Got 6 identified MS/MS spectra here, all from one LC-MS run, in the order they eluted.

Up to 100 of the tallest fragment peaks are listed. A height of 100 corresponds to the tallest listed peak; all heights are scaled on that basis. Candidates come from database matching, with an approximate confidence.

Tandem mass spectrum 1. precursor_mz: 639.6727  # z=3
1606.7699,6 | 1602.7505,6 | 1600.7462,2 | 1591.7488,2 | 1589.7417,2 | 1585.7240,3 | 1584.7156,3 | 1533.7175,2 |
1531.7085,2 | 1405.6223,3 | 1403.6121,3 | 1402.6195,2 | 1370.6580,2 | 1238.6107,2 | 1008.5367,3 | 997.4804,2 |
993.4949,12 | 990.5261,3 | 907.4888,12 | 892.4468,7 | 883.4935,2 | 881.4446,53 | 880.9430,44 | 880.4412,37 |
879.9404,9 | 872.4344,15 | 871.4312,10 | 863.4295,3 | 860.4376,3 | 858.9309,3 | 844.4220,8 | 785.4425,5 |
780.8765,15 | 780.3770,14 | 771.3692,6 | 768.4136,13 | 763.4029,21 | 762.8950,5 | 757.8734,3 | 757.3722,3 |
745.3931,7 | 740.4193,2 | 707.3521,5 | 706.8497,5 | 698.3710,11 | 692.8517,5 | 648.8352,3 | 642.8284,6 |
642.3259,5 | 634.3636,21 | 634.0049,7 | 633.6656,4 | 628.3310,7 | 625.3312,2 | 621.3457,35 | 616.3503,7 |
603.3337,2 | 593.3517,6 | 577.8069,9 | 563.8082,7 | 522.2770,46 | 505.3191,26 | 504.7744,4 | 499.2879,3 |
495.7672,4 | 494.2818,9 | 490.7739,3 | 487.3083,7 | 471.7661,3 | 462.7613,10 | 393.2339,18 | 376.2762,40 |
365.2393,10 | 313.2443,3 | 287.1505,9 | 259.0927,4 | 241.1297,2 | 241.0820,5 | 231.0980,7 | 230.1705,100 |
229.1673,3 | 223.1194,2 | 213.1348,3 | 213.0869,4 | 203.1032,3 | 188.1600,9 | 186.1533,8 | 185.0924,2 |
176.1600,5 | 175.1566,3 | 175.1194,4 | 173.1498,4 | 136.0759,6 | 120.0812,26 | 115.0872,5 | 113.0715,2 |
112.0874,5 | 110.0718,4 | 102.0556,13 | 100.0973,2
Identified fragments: 376.2762 = y1+ +K(+229.16), 505.3191 = y2+ +E, 634.3636 = y3+ +E, 763.4029 = y4+ +E, 892.4468 = y5+ +E, 993.4949 = y6+ +T, 648.8352 = y8++ +FR, 698.3710 = y9++ +V, 762.8950 = y10++ +E, 393.2339 = b1+ +(+229.16)-Y, 522.2770 = b2+ +E, 621.3457 = b3+ +V, 768.4136 = b4+ +F, 462.7613 = b5++ +R, 577.8069 = b7++ +TE, 642.3259 = b8++ +E, 706.8497 = b9++ +E, 771.3692 = b10++ +E, 487.3083 = y2-H2O+, 616.3503 = y3-H2O+, 745.3931 = y4-H2O+, 603.3337 = b3-H2O+, 907.4888 = b5-NH3+, 1008.5367 = b6-NH3+, 504.7744 = b6-NH3++, 365.2393 = a1+, 494.2818 = a2+, 593.3517 = a3+, 740.4193 = a4+, 633.6656 = prec-H2O+++, 203.1032 = int. TE-CO, 213.0869 = int. TE-H2O, 231.0980 = int. TE, 241.0820 = int. EE-H2O, 259.0927 = int. EE, 102.0556 = imm(E), 112.0874 = imm(R-NH3), 120.0812 = imm(F), 136.0759 = imm(Y), 230.1705 = whole tag, 634.0049 = prec-H2O+++ M+1, 642.8284 = b8++ M+1, 707.3521 = b9++ M+1
Sequence: (+229.16)-YEVFRTEEEEK(+229.16)
Assignment confidence: very high
Mods: a TMT 6/10/11-plex tag on the N-terminus and a TMT 6/10/11-plex tag on K11; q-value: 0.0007

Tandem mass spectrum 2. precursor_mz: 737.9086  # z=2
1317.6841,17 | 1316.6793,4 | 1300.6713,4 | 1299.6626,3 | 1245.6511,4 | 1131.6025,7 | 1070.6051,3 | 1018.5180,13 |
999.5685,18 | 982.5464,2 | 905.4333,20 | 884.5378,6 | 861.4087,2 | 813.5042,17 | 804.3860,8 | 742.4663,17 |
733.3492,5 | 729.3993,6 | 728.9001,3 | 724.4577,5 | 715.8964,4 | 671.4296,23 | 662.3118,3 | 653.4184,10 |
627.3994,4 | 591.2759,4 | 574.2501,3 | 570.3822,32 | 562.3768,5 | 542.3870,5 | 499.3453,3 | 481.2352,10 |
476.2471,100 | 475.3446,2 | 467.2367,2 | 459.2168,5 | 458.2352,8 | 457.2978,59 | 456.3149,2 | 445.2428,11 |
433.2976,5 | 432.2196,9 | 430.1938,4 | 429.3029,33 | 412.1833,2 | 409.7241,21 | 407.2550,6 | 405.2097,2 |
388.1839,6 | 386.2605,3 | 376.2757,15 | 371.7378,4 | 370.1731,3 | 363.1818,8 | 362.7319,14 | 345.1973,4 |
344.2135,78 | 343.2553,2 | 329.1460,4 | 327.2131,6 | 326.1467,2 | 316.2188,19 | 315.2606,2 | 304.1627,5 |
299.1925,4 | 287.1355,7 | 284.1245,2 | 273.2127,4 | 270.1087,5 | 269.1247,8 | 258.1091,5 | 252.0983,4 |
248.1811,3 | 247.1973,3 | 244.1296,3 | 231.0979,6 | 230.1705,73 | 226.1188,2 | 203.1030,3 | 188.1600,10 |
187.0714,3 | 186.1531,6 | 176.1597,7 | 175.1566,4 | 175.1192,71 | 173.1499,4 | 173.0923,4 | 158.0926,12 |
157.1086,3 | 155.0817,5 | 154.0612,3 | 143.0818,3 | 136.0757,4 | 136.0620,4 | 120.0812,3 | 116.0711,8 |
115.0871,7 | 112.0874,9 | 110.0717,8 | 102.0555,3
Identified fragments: 175.1192 = y1+ +R, 304.1627 = y2+ +E, 405.2097 = y3+ +T, 476.2471 = y4+ +A, 591.2759 = y5+ +D, 662.3118 = y6+ +A, 733.3492 = y7+ +A, 804.3860 = y8+ +A, 905.4333 = y9+ +T, 1018.5180 = y10+ +L, 1131.6025 = y11+ +L, 344.2135 = b1+ +(+229.16)-N, 457.2978 = b2+ +L, 570.3822 = b3+ +L, 671.4296 = b4+ +T, 742.4663 = b5+ +A, 813.5042 = b6+ +A, 884.5378 = b7+ +A, 999.5685 = b8+ +D, 1070.6051 = b9+ +A, 157.1086 = y1-H2O+, 158.0926 = y1-NH3+, 287.1355 = y2-NH3+, 388.1839 = y3-NH3+, 458.2352 = y4-H2O+, 459.2168 = y4-NH3+, 574.2501 = y5-NH3+, 653.4184 = b4-H2O+, 724.4577 = b5-H2O+, 982.5464 = b8-NH3+, 316.2188 = a1+, 429.3029 = a2+, 542.3870 = a3+, 728.9001 = prec-H2O++, 729.3993 = prec-NH3++, 115.0871 = int. AA-CO, 143.0818 = int. AA, 155.0817 = int. TA-H2O, 173.0923 = int. TA, 187.0714 = int. AD, 203.1030 = int. TE-CO, 226.1188 = int. TAA-H2O, 231.0979 = int. TE, 244.1296 = int. TAA, 258.1091 = int. AAD, 329.1460 = int. AAAD, 102.0555 = imm(E), 112.0874 = imm(R-NH3), 230.1705 = whole tag
Sequence: (+229.16)-NLLTAAADATER
Assignment confidence: very high
Mods: a TMT 6/10/11-plex tag on the N-terminus; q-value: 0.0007; Source protein: ATP-binding cassette sub-family D member 1 (Abcd1, P48410); Protein positions: 390-401

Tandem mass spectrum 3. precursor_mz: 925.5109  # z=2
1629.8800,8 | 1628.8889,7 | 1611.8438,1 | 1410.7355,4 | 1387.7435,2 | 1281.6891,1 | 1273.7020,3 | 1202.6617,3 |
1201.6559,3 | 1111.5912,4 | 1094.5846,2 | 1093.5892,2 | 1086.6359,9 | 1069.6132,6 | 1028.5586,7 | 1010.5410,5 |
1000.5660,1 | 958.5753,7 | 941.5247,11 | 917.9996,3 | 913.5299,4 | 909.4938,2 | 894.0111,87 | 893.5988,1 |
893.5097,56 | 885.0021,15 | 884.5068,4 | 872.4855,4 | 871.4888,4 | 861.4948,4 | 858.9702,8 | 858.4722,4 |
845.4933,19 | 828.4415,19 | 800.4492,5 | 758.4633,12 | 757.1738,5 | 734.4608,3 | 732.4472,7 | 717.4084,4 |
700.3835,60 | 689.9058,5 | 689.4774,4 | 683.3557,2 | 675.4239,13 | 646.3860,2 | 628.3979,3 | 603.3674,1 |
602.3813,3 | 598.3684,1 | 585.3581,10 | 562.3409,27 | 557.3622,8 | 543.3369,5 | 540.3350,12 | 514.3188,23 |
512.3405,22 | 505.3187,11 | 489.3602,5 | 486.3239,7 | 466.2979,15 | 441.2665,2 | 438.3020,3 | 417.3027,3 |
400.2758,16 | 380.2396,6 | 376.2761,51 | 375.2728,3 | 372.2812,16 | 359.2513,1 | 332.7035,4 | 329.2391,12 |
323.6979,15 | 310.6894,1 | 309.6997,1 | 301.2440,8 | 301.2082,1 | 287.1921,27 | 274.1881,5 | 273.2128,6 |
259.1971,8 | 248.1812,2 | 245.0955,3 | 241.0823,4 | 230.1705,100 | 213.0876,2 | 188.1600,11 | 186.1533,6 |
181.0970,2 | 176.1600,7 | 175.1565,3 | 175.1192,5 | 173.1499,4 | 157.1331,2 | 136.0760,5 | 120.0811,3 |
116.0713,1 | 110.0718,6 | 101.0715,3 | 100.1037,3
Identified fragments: 376.2761 = y1+ +K(+229.16), 505.3187 = y2+ +E, 562.3409 = y3+ +G, 675.4239 = y4+ +L, 909.4938 = y6+ +SM(+15.99), 287.1921 = b1+ +(+229.16)-G, 400.2758 = b2+ +L, 514.3188 = b3+ +N, 585.3581 = b4+ +A, 700.3835 = b5+ +D, 828.4415 = b6+ +Q, 941.5247 = b7+ +L, 1028.5586 = b8+ +S, 359.2513 = y1-NH3+, 758.4633 = y5-CH4SO+, 845.4933 = y6-CH4SO+, 958.5753 = y7-CH4SO+, 1086.6359 = y8-CH4SO+, 1201.6559 = y9-CH4SO+, 683.3557 = b5-NH3+, 1010.5410 = b8-H2O+, 1111.5912 = b9-CH4SO+, 1410.7355 = b12-CH4SO+, 259.1971 = a1+, 372.2812 = a2+, 486.3239 = a3+, 557.3622 = a4+, 800.4492 = a6+, 913.5299 = a7+, 1000.5660 = a8+, 893.5097 = prec-CH4SO++, 101.0715 = imm(Q), 230.1705 = whole tag, 894.0111 = prec-CH4SO++ M+1, 1202.6617 = y9-CH4SO+ M+1
Sequence: (+229.16)-GLNADQLSM(+15.99)LGEK(+229.16)
Assignment confidence: very high
Mods: a TMT 6/10/11-plex tag on the N-terminus, oxidation on M9 and a TMT 6/10/11-plex tag on K13; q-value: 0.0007; Source protein: Signal transducer and activator of transcription 1 (Stat1, P42225); Protein positions: 513-525

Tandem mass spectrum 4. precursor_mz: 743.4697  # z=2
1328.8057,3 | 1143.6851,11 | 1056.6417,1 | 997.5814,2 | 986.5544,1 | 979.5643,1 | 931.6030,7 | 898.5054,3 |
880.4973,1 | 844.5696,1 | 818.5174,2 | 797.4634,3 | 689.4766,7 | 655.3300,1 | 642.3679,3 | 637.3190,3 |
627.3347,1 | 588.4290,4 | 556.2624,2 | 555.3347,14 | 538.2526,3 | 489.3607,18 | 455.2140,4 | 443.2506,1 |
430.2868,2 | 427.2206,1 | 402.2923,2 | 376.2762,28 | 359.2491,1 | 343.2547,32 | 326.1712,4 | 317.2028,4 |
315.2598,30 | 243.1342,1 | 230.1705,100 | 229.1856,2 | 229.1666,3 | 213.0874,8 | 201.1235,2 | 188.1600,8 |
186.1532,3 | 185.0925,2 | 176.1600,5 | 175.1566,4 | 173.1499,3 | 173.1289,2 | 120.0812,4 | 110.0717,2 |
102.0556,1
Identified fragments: 376.2762 = y1+ +K(+229.16), 489.3607 = y2+ +I, 588.4290 = y3+ +V, 689.4766 = y4+ +T, 818.5174 = y5+ +E, 931.6030 = y6+ +L, 1143.6851 = y8+ +PD, 343.2547 = b1+ +(+229.16)-L, 555.3347 = b3+ +PD, 797.4634 = b5+ +LE, 898.5054 = b6+ +T, 997.5814 = b7+ +V, 359.2491 = y1-NH3+, 880.4973 = b6-H2O+, 979.5643 = b7-H2O+, 315.2598 = a1+, 173.1289 = int. TV-CO, 185.0925 = int. PD-CO, 201.1235 = int. TV, 213.0874 = int. PD, 243.1342 = int. LE, 326.1712 = int. PDL, 443.2506 = int. LETV, 455.2140 = int. PDLE, 556.2624 = int. PDLET, 655.3300 = int. PDLETV, 102.0556 = imm(E), 230.1705 = whole tag
Sequence: (+229.16)-LPDLETVIK(+229.16)
Assignment confidence: very high
Mods: a TMT 6/10/11-plex tag on the N-terminus and a TMT 6/10/11-plex tag on K9; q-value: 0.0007

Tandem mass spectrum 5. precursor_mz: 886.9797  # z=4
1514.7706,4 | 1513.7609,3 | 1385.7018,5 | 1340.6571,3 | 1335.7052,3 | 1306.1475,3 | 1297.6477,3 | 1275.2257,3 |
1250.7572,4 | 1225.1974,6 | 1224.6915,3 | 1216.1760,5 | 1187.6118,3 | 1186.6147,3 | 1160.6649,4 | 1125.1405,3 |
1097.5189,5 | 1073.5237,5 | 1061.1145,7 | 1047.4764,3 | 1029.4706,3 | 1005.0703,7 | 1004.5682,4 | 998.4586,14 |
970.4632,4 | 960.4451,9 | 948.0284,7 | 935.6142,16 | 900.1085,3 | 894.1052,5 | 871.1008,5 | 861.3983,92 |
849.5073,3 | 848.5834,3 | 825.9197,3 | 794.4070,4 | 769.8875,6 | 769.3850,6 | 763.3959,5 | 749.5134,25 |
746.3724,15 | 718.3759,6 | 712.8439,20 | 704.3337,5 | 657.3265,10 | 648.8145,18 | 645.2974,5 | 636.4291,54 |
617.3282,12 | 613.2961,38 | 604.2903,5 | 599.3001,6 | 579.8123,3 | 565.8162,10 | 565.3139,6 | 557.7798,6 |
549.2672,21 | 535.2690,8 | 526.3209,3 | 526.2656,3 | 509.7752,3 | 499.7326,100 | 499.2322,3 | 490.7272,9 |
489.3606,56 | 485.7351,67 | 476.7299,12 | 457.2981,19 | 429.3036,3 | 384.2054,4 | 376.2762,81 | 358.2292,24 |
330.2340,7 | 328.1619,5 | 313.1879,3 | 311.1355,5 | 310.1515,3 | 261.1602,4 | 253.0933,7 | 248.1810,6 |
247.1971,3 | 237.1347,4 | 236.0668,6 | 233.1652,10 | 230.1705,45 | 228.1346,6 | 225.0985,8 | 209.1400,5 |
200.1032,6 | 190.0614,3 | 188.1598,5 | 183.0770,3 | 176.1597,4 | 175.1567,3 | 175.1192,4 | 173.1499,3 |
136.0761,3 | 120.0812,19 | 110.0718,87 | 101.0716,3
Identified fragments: 376.2762 = y1+ +K(+229.16), 489.3606 = y2+ +L, 636.4291 = y3+ +F, 749.5134 = y4+ +L, 848.5834 = y5+ +V, 935.6142 = y6+ +S, 1250.7572 = y9+ +SLD, 948.0284 = y14++, 1004.5682 = y15++ +L, 1061.1145 = y16++ +I, 1125.1405 = y17++ +Q, 1160.6649 = y18++ +A, 1224.6915 = y19++ +Q, 358.2292 = b1+ +(+229.16)-Q, 457.2981 = b2+ +V, 617.3282 = b3+ +C(+57.02), 746.3724 = b4+ +E, 861.3983 = b5+ +D, 998.4586 = b6+ +H, 499.7326 = b6++, 1097.5189 = b7+ +V, 549.2672 = b7++, 613.2961 = b8++ +Q, 648.8145 = b9++ +A, 712.8439 = b10++ +Q, 769.3850 = b11++ +I, 1216.1760 = y19-NH3++, 490.7272 = b6-H2O++, 604.2903 = b8-H2O++, 704.3337 = b10-NH3++, 1340.6571 = b21-NH3++, 330.2340 = a1+, 429.3036 = a2+, 718.3759 = a4+, 970.4632 = a6+, 200.1032 = int. QA, 209.1400 = int. HV-CO, 225.0985 = int. DH-CO, 228.1346 = int. VQ, 233.1652 = int. LF-CO, 237.1347 = int. HV, 253.0933 = int. DH, 261.1602 = int. LF, 313.1879 = int. AQI, 328.1619 = int. QAQ, 645.2974 = int. PFRED, 101.0716 = imm(Q), 110.0718 = imm(H), 120.0812 = imm(F), 230.1705 = whole tag, 769.8875 = b11++ M+1, 1005.0703 = y15++ M+1, 1225.1974 = y19++ M+1
Sequence: (+229.16)-QVC(+57.02)EDHVQAQILPFREDSLDSVLFLK(+229.16)
Assignment confidence: very high
Mods: a TMT 6/10/11-plex tag on the N-terminus, carbamidomethylation on C3 and a TMT 6/10/11-plex tag on K26; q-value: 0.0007; Source protein: Cullin-4A (Cul4a, Q3TCH7); Protein positions: 108-133

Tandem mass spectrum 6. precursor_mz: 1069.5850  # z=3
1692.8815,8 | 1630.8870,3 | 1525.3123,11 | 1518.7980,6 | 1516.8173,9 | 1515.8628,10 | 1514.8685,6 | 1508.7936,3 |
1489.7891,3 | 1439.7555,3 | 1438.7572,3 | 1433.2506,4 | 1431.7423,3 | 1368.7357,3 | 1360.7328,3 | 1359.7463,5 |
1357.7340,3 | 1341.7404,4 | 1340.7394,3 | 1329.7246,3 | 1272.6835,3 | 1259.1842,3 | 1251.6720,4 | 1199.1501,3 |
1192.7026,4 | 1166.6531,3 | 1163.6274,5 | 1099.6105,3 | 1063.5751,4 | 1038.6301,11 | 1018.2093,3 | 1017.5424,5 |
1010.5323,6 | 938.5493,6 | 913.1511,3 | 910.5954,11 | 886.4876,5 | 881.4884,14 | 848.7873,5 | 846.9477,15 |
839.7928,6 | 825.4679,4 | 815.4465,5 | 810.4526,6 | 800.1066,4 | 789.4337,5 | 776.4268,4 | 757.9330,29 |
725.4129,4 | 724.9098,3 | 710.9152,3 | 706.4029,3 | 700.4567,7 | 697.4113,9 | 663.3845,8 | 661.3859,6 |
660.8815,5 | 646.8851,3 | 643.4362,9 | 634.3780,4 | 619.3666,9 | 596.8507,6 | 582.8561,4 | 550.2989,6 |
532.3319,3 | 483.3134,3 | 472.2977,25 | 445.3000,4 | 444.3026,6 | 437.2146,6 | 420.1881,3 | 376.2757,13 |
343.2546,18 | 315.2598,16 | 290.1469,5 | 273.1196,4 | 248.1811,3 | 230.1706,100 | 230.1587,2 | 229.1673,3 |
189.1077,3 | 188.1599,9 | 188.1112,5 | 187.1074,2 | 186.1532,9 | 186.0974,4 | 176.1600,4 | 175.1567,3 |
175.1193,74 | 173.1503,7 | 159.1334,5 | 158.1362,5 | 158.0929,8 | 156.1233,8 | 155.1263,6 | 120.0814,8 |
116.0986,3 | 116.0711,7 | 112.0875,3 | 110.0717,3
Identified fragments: 175.1193 = y1+ +R, 290.1469 = y2+ +D, 437.2146 = y3+ +F, 550.2989 = y4+ +L, 663.3845 = y5+ +L, 810.4526 = y6+ +F, 881.4884 = y7+ +A, 1010.5323 = y8+ +E, 1514.8685 = y10+ +FK(+229.16), 757.9330 = y10++, 815.4465 = y11++ +D, 343.2546 = b1+ +(+229.16)-I, 472.2977 = b2+ +E, 619.3666 = b3+ +F, 706.4029 = b4+ +S, 532.3319 = b5++ +K(+229.16), 1192.7026 = b6+ +E, 596.8507 = b6++, 660.8815 = b7++ +Q, 724.9098 = b8++ +Q, 789.4337 = b9++ +E, 1692.8815 = b10+ +D, 846.9477 = b10++, 1163.6274 = b13++ +FK(+229.16)E, 1199.1501 = b14++ +A, 1272.6835 = b15++ +F, 1516.8173 = b19++, 158.0929 = y1-NH3+, 273.1196 = y2-NH3+, 420.1881 = y3-NH3+, 315.2598 = a1+, 444.3026 = a2+, 1063.5751 = prec-H2O+++, 445.3000 = int. SK(+229.16), 634.3780 = int. FK(+229.16)E, 112.0875 = imm(R-NH3), 120.0814 = imm(F), 230.1706 = whole tag, 661.3859 = b7++ M+1, 725.4129 = b8++ M+1, 1515.8628 = y10+ M+1
Sequence: (+229.16)-IEFSK(+229.16)EQQEDFK(+229.16)EAFLLFDR
Assignment confidence: very high
Mods: a TMT 6/10/11-plex tag on the N-terminus, a TMT 6/10/11-plex tag on K5 and a TMT 6/10/11-plex tag on K12; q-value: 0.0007; Source protein: Myosin light chain 1/3, skeletal muscle isoform (Myl1, P05977); Protein positions: 39-58

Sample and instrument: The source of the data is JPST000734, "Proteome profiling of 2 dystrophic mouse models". The sample originates from Mus musculus. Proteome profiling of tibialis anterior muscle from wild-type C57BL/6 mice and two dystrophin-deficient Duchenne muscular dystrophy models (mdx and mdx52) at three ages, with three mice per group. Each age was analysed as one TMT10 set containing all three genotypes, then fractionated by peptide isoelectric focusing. Conditions of this sample: strain: C57BL/6 background; material: tibialis anterior muscle; health: mixed: healthy and Duchenne muscular dystrophy models; multiplexed genotypes: wild type, mdx, mdx52 (3 mice each); fraction: IEF fraction 41. The sample was digested using trypsin. Data were collected with HCD fragmentation on Q Exactive.